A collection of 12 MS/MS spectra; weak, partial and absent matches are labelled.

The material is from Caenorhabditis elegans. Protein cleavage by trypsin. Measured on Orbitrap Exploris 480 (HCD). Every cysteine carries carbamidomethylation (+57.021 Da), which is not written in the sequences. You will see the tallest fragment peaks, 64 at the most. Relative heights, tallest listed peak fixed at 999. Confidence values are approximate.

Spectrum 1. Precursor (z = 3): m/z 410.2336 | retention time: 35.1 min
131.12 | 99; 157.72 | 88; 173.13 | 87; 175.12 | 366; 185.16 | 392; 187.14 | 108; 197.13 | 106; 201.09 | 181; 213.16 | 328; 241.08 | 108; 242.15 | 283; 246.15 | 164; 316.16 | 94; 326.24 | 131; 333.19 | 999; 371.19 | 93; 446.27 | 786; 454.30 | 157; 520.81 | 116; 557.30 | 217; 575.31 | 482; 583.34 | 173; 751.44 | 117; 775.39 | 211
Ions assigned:
- y1 +R, 175.12
- y2 +A, 246.15
- y3 +S, 333.19
- y4 +L, 446.27
- y5 +E, 575.31
- y7 +EA, 775.39
- b2 +VI, 213.16
- b3 +L, 326.24
- b4 +Q, 454.30
- b5 +E, 583.34
- y3-NH3, 316.16
- y5-H2O, 557.30
- a2, 185.16
- int EA, 201.09
- int LQ, 242.15
Best candidate: VILQEAELSAR (99%)
Intensity explained: 84%
Source protein: Lupus La protein (ssb-1, O01806)

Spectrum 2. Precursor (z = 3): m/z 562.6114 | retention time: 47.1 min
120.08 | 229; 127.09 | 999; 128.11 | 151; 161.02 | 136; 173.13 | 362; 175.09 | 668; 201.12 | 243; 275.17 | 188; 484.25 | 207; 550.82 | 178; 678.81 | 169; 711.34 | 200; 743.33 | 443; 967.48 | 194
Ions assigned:
- y8, 967.48
- y8²⁺, 484.25
- b2 +SL, 201.12
- a2, 173.13
- immonium F, 120.08
Best candidate: SLISSCAPGLFYNEK (60%)

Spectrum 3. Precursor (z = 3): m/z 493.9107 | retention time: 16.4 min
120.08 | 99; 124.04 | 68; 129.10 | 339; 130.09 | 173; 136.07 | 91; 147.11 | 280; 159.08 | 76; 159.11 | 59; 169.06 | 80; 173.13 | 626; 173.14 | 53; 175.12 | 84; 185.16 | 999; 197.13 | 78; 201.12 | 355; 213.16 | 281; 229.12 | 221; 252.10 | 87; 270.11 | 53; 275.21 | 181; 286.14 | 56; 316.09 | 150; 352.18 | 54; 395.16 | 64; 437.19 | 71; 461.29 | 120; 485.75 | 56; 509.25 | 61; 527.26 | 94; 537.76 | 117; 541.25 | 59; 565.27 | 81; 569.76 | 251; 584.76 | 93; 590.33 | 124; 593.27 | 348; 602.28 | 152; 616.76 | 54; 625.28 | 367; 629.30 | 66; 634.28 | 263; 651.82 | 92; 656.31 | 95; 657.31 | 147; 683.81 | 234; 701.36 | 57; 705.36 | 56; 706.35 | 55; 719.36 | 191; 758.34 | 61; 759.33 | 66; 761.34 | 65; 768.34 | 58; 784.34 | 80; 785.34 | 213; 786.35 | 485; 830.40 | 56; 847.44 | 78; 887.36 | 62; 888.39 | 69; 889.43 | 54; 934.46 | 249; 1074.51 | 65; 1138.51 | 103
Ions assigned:
- y1 +K, 147.11
- y2 +K, 275.21
- y3 +W, 461.29
- y4 +E, 590.33
- y6 +QE, 847.44
- y7 +S, 934.46
- y8²⁺ +M(ox), 541.25
- y9 +G, 1138.51
- y9²⁺, 569.76
- y10²⁺ +E, 634.28
- y11²⁺ +V, 683.81
- b2 +IV, 213.16
- b7, 761.34
- y1-H2O, 129.10
- y1-NH3, 130.09
- y5-H2O, 701.36
- y6-NH3, 830.40
- y8-CH4SO²⁺, 509.25
- y9-CH4SO²⁺, 537.76
- y10-CH4SO²⁺, 602.28
- y10-H2O²⁺, 625.28
- y11-CH4SO²⁺, 651.82
- a2, 185.16
- int VE-CO, 201.12
- int VE, 229.12
- int VEG, 286.14
Best candidate: IVEGM(ox)SQEEWKK (99%)
Intensity explained: 55%
Source protein: Small Nuclear RNA (snRNA) Associated protein (sna-2, Q94050)

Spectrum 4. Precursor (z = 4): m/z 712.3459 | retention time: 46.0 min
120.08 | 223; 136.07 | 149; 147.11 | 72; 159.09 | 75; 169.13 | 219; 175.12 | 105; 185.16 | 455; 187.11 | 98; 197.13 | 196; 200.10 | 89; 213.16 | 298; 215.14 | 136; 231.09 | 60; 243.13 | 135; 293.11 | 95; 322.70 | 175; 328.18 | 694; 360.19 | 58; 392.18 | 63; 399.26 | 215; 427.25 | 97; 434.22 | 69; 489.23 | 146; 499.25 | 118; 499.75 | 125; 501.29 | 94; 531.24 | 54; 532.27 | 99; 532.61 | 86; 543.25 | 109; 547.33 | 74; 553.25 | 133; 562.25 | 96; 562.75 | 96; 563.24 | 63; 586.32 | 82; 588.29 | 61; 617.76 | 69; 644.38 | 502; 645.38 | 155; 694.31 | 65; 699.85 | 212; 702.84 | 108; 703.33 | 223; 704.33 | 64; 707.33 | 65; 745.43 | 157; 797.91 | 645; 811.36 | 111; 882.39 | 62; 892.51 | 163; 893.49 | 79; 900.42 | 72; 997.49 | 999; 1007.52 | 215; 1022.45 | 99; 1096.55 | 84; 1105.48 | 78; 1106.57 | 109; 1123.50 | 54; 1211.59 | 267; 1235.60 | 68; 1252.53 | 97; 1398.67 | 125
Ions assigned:
- y1 +R, 175.12
- y4 +PFK, 547.33
- y5 +P, 644.38
- y5²⁺, 322.70
- y6 +T, 745.43
- y7 +F, 892.51
- y8 +D, 1007.52
- y9 +V, 1106.57
- y11 +YE, 1398.67
- y11²⁺, 699.85
- y13²⁺ +PV, 797.91
- y13³⁺, 532.27
- b2 +IE, 243.13
- b4 +YH, 543.25
- b7 +PNG, 811.36
- b9 +PN, 1022.45
- b10 +T, 1123.50
- b10²⁺, 562.25
- b11 +E, 1252.53
- b10-H2O, 1105.48
- b10-H2O²⁺, 553.25
- b11-H2O²⁺, 617.76
- a2, 215.14
- int PVY, 360.19
- int VYE, 392.18
- int EPVY, 489.23
- immonium F, 120.08
- immonium Y, 136.07
- b10²⁺ isotope, 562.75
Best candidate: IEYHPNGPNTEPVYEVDFTPPFKR (90%)
Intensity explained: 44%
Source protein: Lysine--tRNA ligase (kars-1, Q22099)

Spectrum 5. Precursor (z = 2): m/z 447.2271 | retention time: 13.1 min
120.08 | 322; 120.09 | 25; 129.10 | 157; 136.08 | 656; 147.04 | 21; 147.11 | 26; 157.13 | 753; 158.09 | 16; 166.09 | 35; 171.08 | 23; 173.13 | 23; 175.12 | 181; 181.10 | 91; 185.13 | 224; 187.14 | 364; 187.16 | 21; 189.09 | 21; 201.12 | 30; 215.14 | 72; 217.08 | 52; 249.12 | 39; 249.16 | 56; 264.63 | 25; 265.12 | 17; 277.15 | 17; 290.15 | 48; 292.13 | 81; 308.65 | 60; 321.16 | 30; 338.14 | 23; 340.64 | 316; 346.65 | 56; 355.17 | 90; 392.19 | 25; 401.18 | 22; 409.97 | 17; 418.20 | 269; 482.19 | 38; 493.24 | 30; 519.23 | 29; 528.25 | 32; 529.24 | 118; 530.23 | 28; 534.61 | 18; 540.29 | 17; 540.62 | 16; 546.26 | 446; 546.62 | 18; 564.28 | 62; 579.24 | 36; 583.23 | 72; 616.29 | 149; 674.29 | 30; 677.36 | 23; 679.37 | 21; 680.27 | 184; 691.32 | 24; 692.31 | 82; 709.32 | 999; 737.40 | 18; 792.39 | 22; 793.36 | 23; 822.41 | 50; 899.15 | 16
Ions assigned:
- y1 +R, 175.12
- y2 +D, 290.15
- y3 +Q, 418.20
- y4 +Q, 546.26
- y5 +Y, 709.32
- y5²⁺, 355.17
- y6 +L, 822.41
- b2 +AL, 185.13
- y1-NH3, 158.09
- y3-NH3, 401.18
- y4-H2O, 528.25
- y4-NH3, 529.24
- y4-H2O²⁺, 264.63
- y4-NH3²⁺, 265.12
- y5-NH3²⁺, 346.65
- a2, 157.13
- int LY-CO, 249.16
- int LY, 277.15
- int YQ, 292.13
- immonium Y, 136.08
Best candidate: ALYQQDR (99%)
Intensity explained: 60%
Source protein: SWI/SNF-related matrix-associated actin-dependent regulator of chromatin subfamily A containing DEAD/H box 1 homolog (smrd-1, G5EDG2)

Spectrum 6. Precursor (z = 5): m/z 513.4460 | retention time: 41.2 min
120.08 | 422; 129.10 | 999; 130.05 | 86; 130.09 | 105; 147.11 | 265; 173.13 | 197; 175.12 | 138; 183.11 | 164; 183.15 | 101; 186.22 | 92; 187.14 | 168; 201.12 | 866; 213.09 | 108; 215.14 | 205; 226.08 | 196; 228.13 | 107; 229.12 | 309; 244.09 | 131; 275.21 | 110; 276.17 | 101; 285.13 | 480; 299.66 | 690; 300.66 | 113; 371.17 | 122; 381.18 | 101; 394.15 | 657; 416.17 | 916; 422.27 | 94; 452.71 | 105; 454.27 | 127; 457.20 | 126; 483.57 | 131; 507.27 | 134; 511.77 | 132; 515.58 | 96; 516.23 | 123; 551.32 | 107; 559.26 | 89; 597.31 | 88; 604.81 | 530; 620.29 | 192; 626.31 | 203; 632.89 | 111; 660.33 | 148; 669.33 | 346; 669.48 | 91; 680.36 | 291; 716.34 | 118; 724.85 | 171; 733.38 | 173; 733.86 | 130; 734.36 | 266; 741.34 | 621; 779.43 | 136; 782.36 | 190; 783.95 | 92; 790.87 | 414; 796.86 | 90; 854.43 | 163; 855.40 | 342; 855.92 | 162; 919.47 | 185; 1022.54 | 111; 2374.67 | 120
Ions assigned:
- y1 +K, 147.11
- y2 +K, 275.21
- y3 +F, 422.27
- y4 +E, 551.32
- y5 +E, 680.36
- y6 +V, 779.43
- y7²⁺ +K, 454.27
- y8 +D, 1022.54
- y8²⁺, 511.77
- y10²⁺ +DA, 604.81
- y11²⁺ +E, 669.33
- y12²⁺ +E, 733.86
- y13²⁺ +N, 790.87
- y14²⁺ +E, 855.40
- b2 +FH, 285.13
- b3 +M, 416.17
- b5 +PI, 626.31
- b6 +D, 741.34
- b6²⁺, 371.17
- b7 +L, 854.43
- y1-H2O, 129.10
- y1-NH3, 130.09
- y11-H2O²⁺, 660.33
- y12-H2O²⁺, 724.85
- y13-NH3²⁺, 782.36
- int ID-CO, 201.12
- int EN-H2O, 226.08
- int ID, 229.12
- int EN, 244.09
- int FK, 276.17
- immonium F, 120.08
Best candidate: FHMPIDLENEEDADKVEEFKK (99%)
Intensity explained: 63%
Source protein: FACT complex subunit SSRP1-A (hmg-4, P41848)

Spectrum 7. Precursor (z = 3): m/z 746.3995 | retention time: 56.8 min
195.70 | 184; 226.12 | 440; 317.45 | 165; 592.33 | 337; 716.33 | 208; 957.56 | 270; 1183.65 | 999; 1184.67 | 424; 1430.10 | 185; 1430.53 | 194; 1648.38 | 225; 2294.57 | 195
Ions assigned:
- y8, 957.56
- y10 +PE, 1183.65
- y10²⁺, 592.33
- int PQ, 226.12
Best candidate: LLCEELAPQPENESILILR (60%)

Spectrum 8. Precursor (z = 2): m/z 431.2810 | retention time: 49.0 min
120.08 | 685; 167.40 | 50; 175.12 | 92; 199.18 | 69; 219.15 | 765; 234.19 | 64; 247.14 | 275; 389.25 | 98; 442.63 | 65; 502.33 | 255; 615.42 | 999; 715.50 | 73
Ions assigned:
- y1 +R, 175.12
- y3 +TI, 389.25
- y4 +L, 502.33
- y5 +L, 615.42
- b2 +FV, 247.14
- a2, 219.15
- immonium F, 120.08
Best candidate: FVLLTIR (98%)
Intensity explained: 91%
Source protein: Repressor of RNA polymerase III transcription MAF1 (mafr-1, Q9TZN2)

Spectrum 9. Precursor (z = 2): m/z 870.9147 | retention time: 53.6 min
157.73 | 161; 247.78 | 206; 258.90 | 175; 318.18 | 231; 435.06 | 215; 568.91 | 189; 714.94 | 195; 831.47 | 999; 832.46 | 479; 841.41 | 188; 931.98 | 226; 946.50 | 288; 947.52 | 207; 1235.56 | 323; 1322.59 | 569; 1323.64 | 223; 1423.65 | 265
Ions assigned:
- y7, 831.47
- y8 +D, 946.50
- y10 +CE, 1235.56
- y11 +S, 1322.59
- y12 +T, 1423.65
- b3 +FGL, 318.18
Best candidate: FGLTSCEDPDFAIIR (90%)
Intensity explained: 52%
Source protein: Splicing factor Cactin (cacn-1, G5EG14)

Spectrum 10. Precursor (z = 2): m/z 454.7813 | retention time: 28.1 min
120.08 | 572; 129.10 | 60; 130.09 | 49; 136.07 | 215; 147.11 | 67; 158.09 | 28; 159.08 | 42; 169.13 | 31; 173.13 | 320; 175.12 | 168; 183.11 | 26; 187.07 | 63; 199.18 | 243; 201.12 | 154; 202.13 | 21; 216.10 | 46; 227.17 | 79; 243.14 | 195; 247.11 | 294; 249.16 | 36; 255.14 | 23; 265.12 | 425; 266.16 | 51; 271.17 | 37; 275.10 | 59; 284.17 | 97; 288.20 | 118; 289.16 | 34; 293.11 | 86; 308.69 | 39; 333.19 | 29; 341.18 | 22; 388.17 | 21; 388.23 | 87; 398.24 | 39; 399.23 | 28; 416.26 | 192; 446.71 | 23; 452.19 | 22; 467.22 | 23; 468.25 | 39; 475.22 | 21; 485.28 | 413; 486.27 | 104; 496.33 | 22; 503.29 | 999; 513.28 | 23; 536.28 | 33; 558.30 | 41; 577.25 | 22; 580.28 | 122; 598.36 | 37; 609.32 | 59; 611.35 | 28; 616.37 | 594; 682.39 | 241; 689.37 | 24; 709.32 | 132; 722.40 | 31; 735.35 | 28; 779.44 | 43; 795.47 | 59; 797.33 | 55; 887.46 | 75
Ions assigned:
- y1 +K, 147.11
- y2 +H, 284.17
- y4 +VI, 496.33
- y5 +D, 611.35
- y6 +A, 682.39
- y7 +L, 795.47
- y7²⁺, 398.24
- b2 +LL, 227.17
- y1-H2O, 129.10
- y1-NH3, 130.09
- y2-H2O, 266.16
- y6-NH3²⁺, 333.19
- a2, 199.18
Best candidate: LLADVIHK (90%)
Intensity explained: 14%
Source protein: Transcriptional regulator ATRX homolog (xnp-1, Q9U7E0)

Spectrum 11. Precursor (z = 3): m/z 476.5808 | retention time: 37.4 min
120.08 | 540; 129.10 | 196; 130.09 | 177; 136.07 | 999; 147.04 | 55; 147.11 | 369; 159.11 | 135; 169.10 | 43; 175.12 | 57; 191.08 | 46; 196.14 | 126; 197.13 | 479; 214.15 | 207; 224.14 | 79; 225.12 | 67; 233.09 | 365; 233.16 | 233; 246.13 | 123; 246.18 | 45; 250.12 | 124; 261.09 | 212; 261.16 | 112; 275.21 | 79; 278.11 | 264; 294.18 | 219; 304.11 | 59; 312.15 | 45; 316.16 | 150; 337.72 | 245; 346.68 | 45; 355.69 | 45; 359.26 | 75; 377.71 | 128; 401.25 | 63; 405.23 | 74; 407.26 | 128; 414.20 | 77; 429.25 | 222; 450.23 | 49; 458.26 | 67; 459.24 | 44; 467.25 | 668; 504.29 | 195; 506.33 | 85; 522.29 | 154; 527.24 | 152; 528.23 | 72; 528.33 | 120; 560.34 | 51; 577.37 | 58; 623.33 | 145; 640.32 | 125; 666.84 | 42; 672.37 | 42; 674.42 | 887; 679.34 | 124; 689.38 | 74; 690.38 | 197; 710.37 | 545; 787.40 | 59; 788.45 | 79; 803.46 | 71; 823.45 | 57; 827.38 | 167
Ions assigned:
- y1 +K, 147.11
- y2 +F, 294.18
- y1-H2O, 129.10
- y1-NH3, 130.09
- y7-NH3²⁺, 414.20
- b2-H2O, 224.14
- b2-NH3, 225.12
- a2, 214.15
- immonium F, 120.08
Best candidate: QLNDLIDHNAFK (60%)

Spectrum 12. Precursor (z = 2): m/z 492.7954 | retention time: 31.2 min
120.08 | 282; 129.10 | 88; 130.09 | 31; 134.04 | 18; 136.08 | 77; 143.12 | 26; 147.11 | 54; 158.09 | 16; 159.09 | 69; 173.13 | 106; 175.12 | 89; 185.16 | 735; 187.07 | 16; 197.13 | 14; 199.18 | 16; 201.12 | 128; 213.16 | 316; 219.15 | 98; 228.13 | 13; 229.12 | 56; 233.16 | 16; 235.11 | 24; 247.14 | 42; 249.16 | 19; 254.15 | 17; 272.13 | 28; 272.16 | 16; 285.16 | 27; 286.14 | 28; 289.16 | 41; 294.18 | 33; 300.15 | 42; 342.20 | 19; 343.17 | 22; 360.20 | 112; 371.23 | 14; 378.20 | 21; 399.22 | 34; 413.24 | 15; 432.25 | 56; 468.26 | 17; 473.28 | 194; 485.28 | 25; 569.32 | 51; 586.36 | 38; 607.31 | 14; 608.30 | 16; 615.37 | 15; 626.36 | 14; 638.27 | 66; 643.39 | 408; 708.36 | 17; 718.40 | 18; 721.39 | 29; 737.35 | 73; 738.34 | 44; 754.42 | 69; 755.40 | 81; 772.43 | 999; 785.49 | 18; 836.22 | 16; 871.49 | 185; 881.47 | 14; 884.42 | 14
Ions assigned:
- y1 +R, 175.12
- y2 +N, 289.16
- y3 +A, 360.20
- y4 +L, 473.28
- y5 +I, 586.36
- y6 +G, 643.39
- y7 +E, 772.43
- y8 +V, 871.49
- b2 +IV, 213.16
- b3 +E, 342.20
- b4 +G, 399.22
- y1-NH3, 158.09
- y2-NH3, 272.13
- y3-NH3, 343.17
- y6-NH3, 626.36
- y7-H2O, 754.42
- y7-NH3, 755.40
- y7-NH3²⁺, 378.20
- a2, 185.16
- int EG, 187.07
- int VE-CO, 201.12
- int VE, 229.12
- int VEG, 286.14
- int EGI, 300.15
- int EGIL, 413.24
Best candidate: IVEGILANR (99%)
Intensity explained: 70%
Source protein: Serine/threonine-protein phosphatase 6 regulatory subunit (saps-1, B2D6K9)